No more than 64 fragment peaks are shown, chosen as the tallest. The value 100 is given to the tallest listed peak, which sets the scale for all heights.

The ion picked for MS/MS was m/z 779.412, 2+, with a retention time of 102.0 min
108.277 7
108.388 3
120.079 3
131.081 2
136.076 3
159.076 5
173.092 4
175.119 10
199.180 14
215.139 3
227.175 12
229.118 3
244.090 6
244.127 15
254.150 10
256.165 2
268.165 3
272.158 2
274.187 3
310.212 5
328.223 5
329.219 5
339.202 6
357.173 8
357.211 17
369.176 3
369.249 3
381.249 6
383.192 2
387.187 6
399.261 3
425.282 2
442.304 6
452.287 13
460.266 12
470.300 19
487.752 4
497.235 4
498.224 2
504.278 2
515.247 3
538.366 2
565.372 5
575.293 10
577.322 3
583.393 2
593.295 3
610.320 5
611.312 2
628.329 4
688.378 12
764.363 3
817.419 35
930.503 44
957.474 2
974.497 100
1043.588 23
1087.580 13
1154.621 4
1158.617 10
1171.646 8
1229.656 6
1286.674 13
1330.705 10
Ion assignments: y1 at 175.119, y2 at 274.187, y3 at 460.266, y4 at 575.293, y5 at 688.378, y6 at 817.419, y7 at 930.503, y8 at 1043.588, y9 at 1171.646, y10 at 1286.674, b2 at 159.076, b3 at 272.158, b4 at 387.187, b5 at 515.247, b6 at 628.329, y9-17 at 1154.621, y9-18^2 at 577.322, b3-18 at 254.150, b4-18 at 369.176, b5-18 at 497.235, b5-17 at 498.224, b6-18 at 610.320, a2 at 131.081, int LDQ at 357.173
Best candidate: GTLDQLIELDWVR
Confidence: highly likely, 90%
Modifications: none | Formula: C70H112N18O22 | Theoretical neutral mass: 1556.8199 Da | Share of listed intensity explained: 40% | Protein: Condensin subunit ScpB (Pden_1866, A1B369) | Residues: 132-144 | Observed mass: 1556.809 Da | Order not shown by the fragments: G1-T2
Apparently also in the isolation window: LLTAAIPIMEELSR, charge 2, m/z 778.94; its peaks: b2 at 227.175, b3 at 328.223, b4 at 399.261, b5 at 470.300, y4 at 504.278, y6 at 764.363, y8 at 974.497, y9 at 1087.580, y10 at 1158.617, y11 at 1229.656, y12 at 1330.705

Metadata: The biological source of the sample is Paracoccus denitrificans SD1. Experimental condition: material: cells. Peptides were generated by digestion with trypsin. Acquisition details: instrument Orbitrap Exploris 480, fragmentation HCD.